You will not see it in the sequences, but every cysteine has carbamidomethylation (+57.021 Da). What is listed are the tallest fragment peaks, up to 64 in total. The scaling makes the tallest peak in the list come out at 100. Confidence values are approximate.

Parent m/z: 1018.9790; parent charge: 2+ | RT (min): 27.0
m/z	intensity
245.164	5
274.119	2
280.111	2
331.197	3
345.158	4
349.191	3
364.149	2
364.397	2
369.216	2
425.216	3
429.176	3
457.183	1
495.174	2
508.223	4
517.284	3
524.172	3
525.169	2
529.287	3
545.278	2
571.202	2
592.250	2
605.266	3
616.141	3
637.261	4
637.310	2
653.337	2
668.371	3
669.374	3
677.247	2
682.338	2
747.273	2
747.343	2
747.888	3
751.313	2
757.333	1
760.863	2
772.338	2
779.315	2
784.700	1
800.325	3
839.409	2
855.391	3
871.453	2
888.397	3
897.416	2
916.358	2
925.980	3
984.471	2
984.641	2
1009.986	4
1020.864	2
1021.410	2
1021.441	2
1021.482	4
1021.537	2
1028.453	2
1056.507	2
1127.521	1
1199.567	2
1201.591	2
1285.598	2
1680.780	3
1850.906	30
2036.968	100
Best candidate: ADPLFHASAAGQ(deam)SDSHLSPK [0.65]
Neutral mass: 2035.943 Da
Peaks accounted for:
245.164	5	?
274.119	2	?
280.111	2	?
331.197	3	y3
345.158	4	?
349.191	3	?
364.149	2	?
364.397	2	?
369.216	2	?
425.216	3	?
429.176	3	?
457.183	1	?
495.174	2	?
508.223	4	?
517.284	3	?
524.172	3	?
525.169	2	?
529.287	3	?
545.278	2	?
571.202	2	?
592.250	2	?
605.266	3	?
616.141	3	?
637.261	4	?
637.310	2	?
653.337	2	?
668.371	3	y6
669.374	3	?
677.247	2	?
682.338	2	?
747.273	2	?
747.343	2	y15++
747.888	3	?
751.313	2	?
757.333	1	?
760.863	2	?
772.338	2	?
779.315	2	?
784.700	1	?
800.325	3	?
839.409	2	b8
855.391	3	?
871.453	2	?
888.397	3	b18-H2O++
897.416	2	b18++
916.358	2	?
925.980	3	?
984.471	2	?
984.641	2	?
1009.986	4	p-H2O++
1020.864	2	?
1021.410	2	?
1021.441	2	?
1021.482	4	?
1021.537	2	?
1028.453	2	?
1056.507	2	y10
1127.521	1	y11
1199.567	2	?
1201.591	2	?
1285.598	2	y13
1680.780	3	?
1850.906	30	y18
2036.968	100	p

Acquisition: The sample was sourced from Caulobacter vibrioides NA1000. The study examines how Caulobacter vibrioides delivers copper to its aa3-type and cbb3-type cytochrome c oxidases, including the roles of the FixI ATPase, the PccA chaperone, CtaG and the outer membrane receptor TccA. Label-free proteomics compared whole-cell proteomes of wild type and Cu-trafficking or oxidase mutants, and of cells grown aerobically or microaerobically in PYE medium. The sample: strain: NA1000; material: whole cells. The protease here was trypsin. Instrument | timsTOF Pro.